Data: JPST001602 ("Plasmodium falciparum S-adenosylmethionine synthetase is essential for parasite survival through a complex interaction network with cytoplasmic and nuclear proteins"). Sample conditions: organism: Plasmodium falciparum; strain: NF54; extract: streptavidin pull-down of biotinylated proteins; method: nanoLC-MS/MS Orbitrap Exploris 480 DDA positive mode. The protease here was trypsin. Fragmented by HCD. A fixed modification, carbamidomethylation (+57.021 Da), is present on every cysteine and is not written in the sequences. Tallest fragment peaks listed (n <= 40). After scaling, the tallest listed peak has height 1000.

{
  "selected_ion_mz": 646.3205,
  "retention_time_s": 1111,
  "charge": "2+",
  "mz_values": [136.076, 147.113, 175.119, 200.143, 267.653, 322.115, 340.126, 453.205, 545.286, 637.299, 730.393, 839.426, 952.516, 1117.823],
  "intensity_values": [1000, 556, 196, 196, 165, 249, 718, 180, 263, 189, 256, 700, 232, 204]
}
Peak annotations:
147.113 → y1 +K
839.426 → y7
952.516 → y8 +I
545.286 → y9++ +H
340.126 → b3 +SDH
453.205 → b4 +I
322.115 → b3-H2O
136.076 → Imm-Y
Likeliest peptide: SDHISTNYNIK
Conf.: fairly confident
Modifications: none | Precursor mass error: +4.7 ppm | Intensity explained: 76% | Cleavages seen: 4 of 10 | Order taken from the database: S1-D2, S5-I10